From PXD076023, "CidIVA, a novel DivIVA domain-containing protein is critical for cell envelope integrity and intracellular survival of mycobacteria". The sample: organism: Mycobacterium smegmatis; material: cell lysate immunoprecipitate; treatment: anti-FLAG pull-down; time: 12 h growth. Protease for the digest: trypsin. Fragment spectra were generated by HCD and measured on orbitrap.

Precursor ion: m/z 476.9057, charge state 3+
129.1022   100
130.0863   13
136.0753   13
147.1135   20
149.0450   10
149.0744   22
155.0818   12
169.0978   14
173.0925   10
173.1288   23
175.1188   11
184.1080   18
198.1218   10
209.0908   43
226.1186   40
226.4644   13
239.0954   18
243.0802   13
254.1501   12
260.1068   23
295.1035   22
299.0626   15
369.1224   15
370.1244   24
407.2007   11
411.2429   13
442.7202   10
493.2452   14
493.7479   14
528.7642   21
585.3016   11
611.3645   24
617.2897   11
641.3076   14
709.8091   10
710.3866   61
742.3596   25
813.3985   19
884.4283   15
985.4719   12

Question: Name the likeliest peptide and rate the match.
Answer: MQIATAATNHNTR [99%]

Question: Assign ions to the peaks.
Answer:
m/z 175.12: y1
m/z 641.31: y5
m/z 742.36: y6
m/z 813.40: y7
m/z 407.20: y7++
m/z 884.43: y8
m/z 442.72: y8++
m/z 985.47: y9
m/z 493.25: y9++
m/z 528.76: y10++
m/z 585.30: y11++
m/z 260.11: b2
m/z 243.08: b2-NH3
m/z 493.75: y9++ isotope